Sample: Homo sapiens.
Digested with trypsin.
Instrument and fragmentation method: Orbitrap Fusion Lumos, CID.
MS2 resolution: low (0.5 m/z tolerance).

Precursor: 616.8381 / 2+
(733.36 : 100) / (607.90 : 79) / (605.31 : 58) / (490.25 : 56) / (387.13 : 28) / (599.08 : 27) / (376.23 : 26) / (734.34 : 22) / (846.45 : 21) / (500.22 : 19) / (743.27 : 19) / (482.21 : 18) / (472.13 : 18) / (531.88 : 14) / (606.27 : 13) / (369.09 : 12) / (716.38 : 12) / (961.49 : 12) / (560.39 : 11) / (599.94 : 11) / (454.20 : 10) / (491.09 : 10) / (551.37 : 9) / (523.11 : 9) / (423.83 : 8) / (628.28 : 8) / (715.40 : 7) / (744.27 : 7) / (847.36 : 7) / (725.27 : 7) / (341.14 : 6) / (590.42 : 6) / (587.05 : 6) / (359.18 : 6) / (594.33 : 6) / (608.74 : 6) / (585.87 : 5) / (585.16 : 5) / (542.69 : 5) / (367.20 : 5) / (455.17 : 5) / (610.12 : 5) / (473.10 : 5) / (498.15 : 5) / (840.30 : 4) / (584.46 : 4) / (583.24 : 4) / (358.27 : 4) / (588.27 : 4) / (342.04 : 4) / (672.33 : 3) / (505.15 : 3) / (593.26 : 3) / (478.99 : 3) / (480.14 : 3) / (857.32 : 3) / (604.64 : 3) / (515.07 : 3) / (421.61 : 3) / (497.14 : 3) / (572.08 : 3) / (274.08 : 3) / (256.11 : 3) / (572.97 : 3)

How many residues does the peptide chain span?
It contains 9 residues.

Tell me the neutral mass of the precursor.
1231.662 Da. Working: subtract the proton mass 1.00728 from the m/z, then multiply by 2.

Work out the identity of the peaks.
376.23  y1
490.25  y2
605.31  y3
733.36  y4
367.20  y4++
846.45  y5
423.83  y5++
961.49  y6
531.88  y7++
560.39  y8++
387.13  b4
500.22  b5
628.28  b6
743.27  b7
857.32  b8
716.38  y4-NH3
551.37  y8-H2O++
369.09  b4-H2O
482.21  b5-H2O
725.27  b7-H2O
840.30  b8-NH3
607.90  precursor-H2O++
491.09  y2 iso1
606.27  y3 iso1
734.34  y4 iso1
744.27  b7 iso1
847.36  y5 iso1

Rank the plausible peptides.
IGTDIQDNK[+229.1629], very high, 99%

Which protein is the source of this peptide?
Farnesyl pyrophosphate synthase (FDPS, P14324), residues 324 to 332.

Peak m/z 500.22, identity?
The ion observed at m/z 500.22 is b5. It represents the first 5 residues (IGTDI), charge 1+.

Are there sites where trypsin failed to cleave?
None.